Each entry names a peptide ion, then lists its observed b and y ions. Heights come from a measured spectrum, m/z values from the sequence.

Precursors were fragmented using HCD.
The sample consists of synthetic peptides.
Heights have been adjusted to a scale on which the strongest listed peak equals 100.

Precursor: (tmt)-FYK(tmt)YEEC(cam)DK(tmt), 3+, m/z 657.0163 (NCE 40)
376.276/100 [y1+] 377.239/49 [b1+] 449.284/16 [b3++] 491.303/17 [y2+] 530.815/13 [b4++]
540.302/27 [b2+] 595.337/24 [b5++] 651.333/35 [y3+] 659.858/14 [b6++] 715.374/8 [y7++]
739.873/3 [b7++] 780.376/30 [y4+] 796.905/18 [y8++] 797.387/35 [b8++] 909.419/25 [y5+]
1060.623/3 [b4+] 1072.482/39 [y6+] 1189.666/3 [b5+] 1318.708/2 [b6+]

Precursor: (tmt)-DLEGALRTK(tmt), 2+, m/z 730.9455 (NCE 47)
345.197/100 [b1+] 376.276/45 [y1+] 437.787/5 [y6++] 458.281/22 [b2+] 477.323/26 [y2+]
558.851/4 [y8++] 587.324/25 [b3+] 644.345/30 [b4+] 715.382/27 [b5+] 828.466/8 [b6+]
874.567/10 [y6+] 1003.610/4 [y7+] 1116.694/12 [y8+]

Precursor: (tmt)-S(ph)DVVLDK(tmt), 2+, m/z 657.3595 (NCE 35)
376.276/100 [y1+] 397.169/15 [b1+] 491.303/23 [y2+] 512.195/24 [b2+] 604.387/36 [y3+]
611.264/14 [b3+] 703.455/21 [y4+] 710.332/12 [b4+] 802.524/21 [y5+] 823.416/4 [b5+]
917.551/10 [y6+] 938.443/9 [b6+]

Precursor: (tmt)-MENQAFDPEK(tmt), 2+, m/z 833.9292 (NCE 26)
361.211/5 [b1+] 376.276/11 [y1+] 490.253/7 [b2+] 602.371/100 [y3+] 604.296/4 [b3+]
717.398/5 [y4+] 732.355/6 [b4+] 803.392/7 [b5+] 864.466/4 [y5+] 935.504/4 [y6+]
950.460/6 [b6+] 1063.562/1 [y7+] 1065.487/77 [b7+] 1177.605/4 [y8+] 1291.583/4 [b9+]
1306.648/2 [y9+]

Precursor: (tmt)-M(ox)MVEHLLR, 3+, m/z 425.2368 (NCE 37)
175.119/74 [y1+] 269.677/47 [y4++] 288.203/48 [y2+] 377.206/25 [b1+] 383.732/2 [y6++]
401.287/100 [y3+] 437.212/3 [b5++] 449.252/1 [y7++] 508.246/46 [b2+] 538.346/70 [y4+]
607.315/13 [b3+] 667.389/30 [y5+] 736.357/12 [b4+] 766.457/6 [y6+] 873.416/1 [b5+]
897.497/2 [y7+]

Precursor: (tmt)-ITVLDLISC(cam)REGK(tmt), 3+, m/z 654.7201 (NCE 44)
343.254/54 [b1+] 359.724/5 [y4++] 376.276/17 [y1+] 433.297/47 [y2+] 439.739/6 [y5++]
444.302/38 [b2+] 483.255/5 [y6++] 539.797/6 [y7++] 543.370/40 [b3+] 562.340/33 [y3+]
596.339/79 [y8++] 653.853/7 [y9++] 656.454/15 [b4+] 700.910/2 [b10++] 710.395/9 [y10++]
759.929/8 [y11++] 771.481/100 [b5+] 810.453/20 [y12++] 878.472/3 [y5+] 884.565/23 [b6+]
965.504/9 [y6+] 997.649/4 [b7+] 1078.588/4 [y7+] 1084.682/3 [b8+] 1191.672/7 [y8+]
1306.699/5 [y9+] 1419.783/3 [y10+] 1518.851/2 [y11+]

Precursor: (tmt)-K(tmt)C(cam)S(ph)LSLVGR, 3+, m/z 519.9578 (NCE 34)
175.119/82 [y1+] 232.140/20 [y2+] 294.218/51 [b1++] 331.209/25 [y3+] 374.233/58 [b2++]
444.293/28 [y4+] 457.732/10 [b3++] 531.325/69 [y5+] 557.790/8 [b5++] 587.428/6 [b1+]
614.332/18 [b6++] 644.409/100 [y6+] 663.866/18 [b7++] 692.377/30 [b8++]

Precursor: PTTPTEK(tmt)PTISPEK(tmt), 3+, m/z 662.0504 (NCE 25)
199.108/10 [b2+] 300.155/13 [b3+] 301.689/5 [y3++] 345.205/3 [y4++] 376.276/5 [y1+]
492.782/35 [b7++] 500.797/8 [y7++] 541.308/3 [b8++] 591.832/6 [b9++] 602.371/30 [y3+]
627.298/6 [b6+] 648.374/19 [b10++] 679.426/10 [y8++] 689.403/32 [y4+] 691.890/16 [b11++]
743.948/5 [y9++] 794.472/6 [y10++] 802.487/6 [y5+] 842.998/100 [y11++] 893.522/25 [y12++]
903.535/3 [y6+] 944.046/11 [y13++] 984.556/5 [b7+] 1000.588/30 [y7+]

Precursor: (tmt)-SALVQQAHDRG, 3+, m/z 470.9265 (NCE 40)
232.140/20 [y2+] 242.617/9 [y4++] 278.135/2 [y5++] 317.202/9 [b1+] 347.167/11 [y3+]
388.239/66 [b2+] 484.226/17 [y4+] 501.323/100 [b3+] 555.263/22 [y5+] 600.392/26 [b4+]
683.322/11 [y6+] 728.450/6 [b5+] 811.381/6 [y7+] 910.449/1 [y8+]

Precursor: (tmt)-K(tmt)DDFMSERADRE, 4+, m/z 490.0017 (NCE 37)
148.060/4 [y1+] 294.218/6 [b1++] 304.162/27 [y2+] 323.667/22 [y5++] 351.731/27 [b2++]
388.188/2 [y6++] 409.245/100 [b3++] 419.188/6 [y3+] 431.704/2 [y7++] 482.779/58 [b4++]
497.225/4 [y8++] 548.299/25 [b5++] 551.948/37 [b10+++] 570.759/39 [y9++] 591.815/11 [b6++]
628.272/13 [y10++] 656.336/14 [b7++] 685.786/4 [y11++]

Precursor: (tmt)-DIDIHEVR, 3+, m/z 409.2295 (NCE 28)
175.119/7 [y1+] 270.648/100 [y4++] 274.187/23 [y2+] 327.190/67 [y5++] 345.197/10 [b1+]
384.704/1 [y6++] 412.229/7 [b5++] 441.246/3 [y7++] 458.281/8 [b2+] 476.750/4 [b6++]
540.289/25 [y4+] 573.308/91 [b3+] 653.373/1 [y5+] 686.392/14 [b4+] 768.400/1 [y6+]